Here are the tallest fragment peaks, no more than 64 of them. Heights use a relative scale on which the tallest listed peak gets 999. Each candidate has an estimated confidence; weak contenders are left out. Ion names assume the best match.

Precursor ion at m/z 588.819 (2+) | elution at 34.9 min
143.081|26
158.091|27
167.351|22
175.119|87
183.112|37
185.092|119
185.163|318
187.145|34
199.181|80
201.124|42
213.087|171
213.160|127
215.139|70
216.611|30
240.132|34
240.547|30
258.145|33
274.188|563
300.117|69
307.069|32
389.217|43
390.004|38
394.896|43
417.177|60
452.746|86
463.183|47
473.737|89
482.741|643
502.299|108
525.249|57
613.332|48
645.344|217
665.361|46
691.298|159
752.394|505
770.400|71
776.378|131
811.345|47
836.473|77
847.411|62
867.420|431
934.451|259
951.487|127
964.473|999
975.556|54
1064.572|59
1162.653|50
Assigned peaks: 175.12 y1+ +R, 274.19 y2+ +V, 389.22 y3+ +D, 502.30 y4+ +L, 665.36 y5+ +Y, 752.39 y6+ +S, 867.42 y7+ +D, 964.47 y8+ +P, 482.74 y8++, 213.16 b2+ +VL, 158.09 y1-NH3+, 473.74 y8-H2O++, 185.16 a2+, 185.09 internal PD-CO, 213.09 internal PD, 300.12 internal PDS, 463.18 internal PDSY, 691.30 internal PDSYLD
Top candidate: VLPDSYLDVR [secure]
Mods: none
Monoisotopic mass: 1175.6186 Da
Intensity explained: 70%
Bonds covered: 8 of 9
Neutral mass: 1175.623 Da
Order taken from the database: V1-L2

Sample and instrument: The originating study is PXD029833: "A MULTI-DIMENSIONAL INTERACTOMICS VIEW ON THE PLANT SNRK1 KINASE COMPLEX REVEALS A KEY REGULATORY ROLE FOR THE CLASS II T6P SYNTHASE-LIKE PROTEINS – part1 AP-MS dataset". Derived from Arabidopsis thaliana. The peptides result from digestion with trypsin.